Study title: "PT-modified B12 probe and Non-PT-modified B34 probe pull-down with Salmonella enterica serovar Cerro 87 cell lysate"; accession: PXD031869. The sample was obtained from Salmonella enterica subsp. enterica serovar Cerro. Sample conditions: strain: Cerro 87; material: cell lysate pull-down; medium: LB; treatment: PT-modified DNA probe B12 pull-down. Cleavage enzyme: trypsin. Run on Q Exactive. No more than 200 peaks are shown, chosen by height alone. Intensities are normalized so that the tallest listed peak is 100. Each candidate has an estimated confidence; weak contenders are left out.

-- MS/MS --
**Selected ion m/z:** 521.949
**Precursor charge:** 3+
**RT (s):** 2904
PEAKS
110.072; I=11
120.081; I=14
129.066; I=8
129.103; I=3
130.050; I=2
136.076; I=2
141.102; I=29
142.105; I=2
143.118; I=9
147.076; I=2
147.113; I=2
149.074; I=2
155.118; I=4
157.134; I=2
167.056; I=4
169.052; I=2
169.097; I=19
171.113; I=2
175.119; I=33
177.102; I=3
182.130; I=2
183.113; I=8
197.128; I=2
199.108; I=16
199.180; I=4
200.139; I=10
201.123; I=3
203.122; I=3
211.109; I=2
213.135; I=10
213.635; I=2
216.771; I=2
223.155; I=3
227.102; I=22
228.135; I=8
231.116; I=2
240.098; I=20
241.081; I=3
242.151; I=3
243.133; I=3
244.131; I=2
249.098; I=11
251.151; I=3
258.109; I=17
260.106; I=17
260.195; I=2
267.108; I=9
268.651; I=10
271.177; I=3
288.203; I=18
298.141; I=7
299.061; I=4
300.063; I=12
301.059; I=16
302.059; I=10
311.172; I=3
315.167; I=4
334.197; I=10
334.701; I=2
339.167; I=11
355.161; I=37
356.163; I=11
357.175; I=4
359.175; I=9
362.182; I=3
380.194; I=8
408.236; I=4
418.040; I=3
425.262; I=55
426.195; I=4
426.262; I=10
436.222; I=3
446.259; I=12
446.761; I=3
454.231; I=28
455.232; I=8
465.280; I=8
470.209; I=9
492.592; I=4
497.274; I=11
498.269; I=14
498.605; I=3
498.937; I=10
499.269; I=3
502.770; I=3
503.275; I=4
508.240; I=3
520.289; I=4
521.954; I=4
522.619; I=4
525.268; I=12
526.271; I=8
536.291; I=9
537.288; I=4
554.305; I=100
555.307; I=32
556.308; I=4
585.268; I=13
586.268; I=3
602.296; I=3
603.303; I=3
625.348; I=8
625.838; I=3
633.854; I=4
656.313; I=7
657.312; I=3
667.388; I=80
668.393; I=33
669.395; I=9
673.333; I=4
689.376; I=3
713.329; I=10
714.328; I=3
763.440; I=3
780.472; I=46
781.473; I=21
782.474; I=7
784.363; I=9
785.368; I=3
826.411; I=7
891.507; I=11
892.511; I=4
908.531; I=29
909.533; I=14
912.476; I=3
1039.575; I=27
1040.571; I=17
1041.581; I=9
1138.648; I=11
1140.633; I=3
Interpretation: APEQVMQLIEHLR
Probability correct: 99%
Close rivals: none
PTMs: none
Molecular formula: C68H114N20O20S
Monoisotopic mass: 1562.8239 Da
Explained intensity: 82%
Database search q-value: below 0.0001
Precursor neutral mass: 1562.825 Da
Residues whose order the peaks leave open: none
Ion assignments:
mz,ion
554.305,y4
667.388,y5
425.262,y3
780.472,y6
355.161,int(PEQ)
175.119,y1
668.393,y5 isotope
555.307,y4 isotope
141.102,a2
908.531,y7
454.231,int(PEQV)
1039.575,y8
227.102,int(PE)
781.473,y6 isotope
240.098,int(EQ-H2O)
169.097,b2
288.203,y2
258.109,int(EQ)
260.106,int(MQ)
1040.571,y8 isotope
199.108,int(PE-CO)
498.269,y12^3+
909.533,y7 isotope
585.268,int(PEQVM)
525.268,b5
446.259,y7-NH3^2+
356.163,int(PEQ) isotope
110.072,H immonium
891.507,y7-NH3
339.167,int(EQV-H2O)
497.274,a5
249.098,int(EH-H2O)
1138.648,y9
213.135,y3^2+
713.329,int(PEQVMQ)
268.651,y4-H2O^2+
334.197,y5^2+
200.139,int(QV-CO)
426.262,y3 isotope
536.291,y4-H2O
359.175,int(QVM)
784.363,b7
669.395,y5 2nd isotope
1041.581,y8 2nd isotope
267.108,int(EH)
228.135,int(QV)
526.271,b5 isotope
455.232,int(PEQV) isotope
380.194,int(IEH)
782.474,y6 2nd isotope
656.313,b6
298.141,b3
520.289,y8^2+
357.175,int(EQV)
892.511,y7-NH3 isotope
556.308,y4 2nd isotope
426.195,b4
408.236,y3-NH3
633.854,y10^2+
785.368,b7 isotope
446.761,y7-NH3^2+ isotope
586.268,int(PEQVM) isotope
242.151,int(QL)
689.376,y11-H2O^2+
251.151,int(HL)
271.177,y2-NH3
714.328,int(PEQVMQ) isotope
763.440,y6-NH3
223.155,int(HL-CO)
498.605,y12^3+ isotope
508.240,b5-NH3
203.122,int(VM-CO)
362.182,int(IEH-H2O)
657.312,b6 isotope
243.133,int(IE)
334.701,y5^2+ isotope
213.635,y3^2+ isotope
231.116,int(VM)
142.105,a2 isotope